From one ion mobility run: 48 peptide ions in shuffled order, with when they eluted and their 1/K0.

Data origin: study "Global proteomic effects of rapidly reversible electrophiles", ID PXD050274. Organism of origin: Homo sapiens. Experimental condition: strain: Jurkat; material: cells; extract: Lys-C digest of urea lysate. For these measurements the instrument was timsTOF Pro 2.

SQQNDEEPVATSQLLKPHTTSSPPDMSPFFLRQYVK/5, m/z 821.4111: 38.4 min, 1/K0 1.064
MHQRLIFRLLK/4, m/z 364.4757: 28.1 min, 1/K0 0.712
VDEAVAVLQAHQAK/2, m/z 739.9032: 26.0 min, 1/K0 1.057
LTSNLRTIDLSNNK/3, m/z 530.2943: 26.4 min, 1/K0 0.758
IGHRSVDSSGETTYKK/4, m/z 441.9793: 12.9 min, 1/K0 0.718
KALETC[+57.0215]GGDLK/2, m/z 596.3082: 17.2 min, 1/K0 0.880
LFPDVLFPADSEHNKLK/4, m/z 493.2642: 37.0 min, 1/K0 0.768
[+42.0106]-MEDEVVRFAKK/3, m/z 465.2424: 31.2 min, 1/K0 0.711
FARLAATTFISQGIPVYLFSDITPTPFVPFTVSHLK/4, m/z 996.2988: 54.6 min, 1/K0 1.190
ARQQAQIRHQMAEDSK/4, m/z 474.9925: 13.0 min, 1/K0 0.762
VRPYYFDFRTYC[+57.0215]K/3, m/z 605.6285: 31.5 min, 1/K0 0.867
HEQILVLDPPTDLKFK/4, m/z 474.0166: 36.1 min, 1/K0 0.789
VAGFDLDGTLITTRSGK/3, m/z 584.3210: 35.3 min, 1/K0 0.837
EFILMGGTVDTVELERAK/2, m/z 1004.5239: 38.8 min, 1/K0 1.237
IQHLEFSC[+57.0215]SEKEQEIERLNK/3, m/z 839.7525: 26.3 min, 1/K0 1.010
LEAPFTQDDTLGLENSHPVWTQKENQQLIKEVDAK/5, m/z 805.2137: 37.2 min, 1/K0 1.003
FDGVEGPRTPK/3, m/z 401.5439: 20.3 min, 1/K0 0.735
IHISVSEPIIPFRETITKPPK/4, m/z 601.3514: 34.3 min, 1/K0 0.867
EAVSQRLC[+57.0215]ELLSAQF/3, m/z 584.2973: 46.3 min, 1/K0 0.786
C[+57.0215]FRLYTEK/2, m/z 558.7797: 24.1 min, 1/K0 0.856
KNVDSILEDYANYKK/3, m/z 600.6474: 30.3 min, 1/K0 0.854
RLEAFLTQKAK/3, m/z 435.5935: 23.0 min, 1/K0 0.740
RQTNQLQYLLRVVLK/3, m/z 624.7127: 41.6 min, 1/K0 0.863
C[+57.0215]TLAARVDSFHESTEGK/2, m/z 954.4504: 24.0 min, 1/K0 1.112
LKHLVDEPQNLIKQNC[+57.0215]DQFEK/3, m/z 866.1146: 27.7 min, 1/K0 0.967
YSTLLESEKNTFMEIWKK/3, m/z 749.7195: 40.3 min, 1/K0 0.973
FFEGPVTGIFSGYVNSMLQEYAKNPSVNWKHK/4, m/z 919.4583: 49.3 min, 1/K0 1.080
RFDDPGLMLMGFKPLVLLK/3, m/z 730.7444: 48.4 min, 1/K0 1.037
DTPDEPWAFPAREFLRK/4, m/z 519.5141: 38.8 min, 1/K0 0.769
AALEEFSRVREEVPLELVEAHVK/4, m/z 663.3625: 38.6 min, 1/K0 0.908
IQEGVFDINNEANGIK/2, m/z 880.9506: 34.1 min, 1/K0 1.059
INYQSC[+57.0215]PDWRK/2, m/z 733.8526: 22.7 min, 1/K0 0.965
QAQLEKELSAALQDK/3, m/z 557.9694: 34.0 min, 1/K0 0.812
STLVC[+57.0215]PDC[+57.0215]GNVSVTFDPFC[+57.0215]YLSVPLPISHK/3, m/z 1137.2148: 51.9 min, 1/K0 1.058
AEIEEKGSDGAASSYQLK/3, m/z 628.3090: 22.1 min, 1/K0 0.905
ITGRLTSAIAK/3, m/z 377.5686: 21.6 min, 1/K0 0.734
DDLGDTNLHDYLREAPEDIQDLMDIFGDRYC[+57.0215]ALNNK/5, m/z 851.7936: 53.1 min, 1/K0 0.990
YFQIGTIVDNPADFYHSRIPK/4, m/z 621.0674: 38.7 min, 1/K0 0.835
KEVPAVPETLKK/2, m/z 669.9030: 20.4 min, 1/K0 0.931
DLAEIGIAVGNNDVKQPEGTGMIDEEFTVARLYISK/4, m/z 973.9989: 46.5 min, 1/K0 1.128
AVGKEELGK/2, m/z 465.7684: 14.2 min, 1/K0 0.790
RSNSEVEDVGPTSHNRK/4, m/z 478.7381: 13.4 min, 1/K0 0.731
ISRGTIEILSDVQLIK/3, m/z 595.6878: 40.2 min, 1/K0 0.854
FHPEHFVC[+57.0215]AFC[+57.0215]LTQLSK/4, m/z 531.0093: 36.3 min, 1/K0 0.822
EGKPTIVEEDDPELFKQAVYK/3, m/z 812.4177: 32.0 min, 1/K0 1.002
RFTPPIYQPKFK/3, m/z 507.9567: 28.1 min, 1/K0 0.833
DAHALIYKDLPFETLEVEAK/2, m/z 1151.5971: 40.3 min, 1/K0 1.262
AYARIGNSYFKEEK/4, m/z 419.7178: 22.8 min, 1/K0 0.769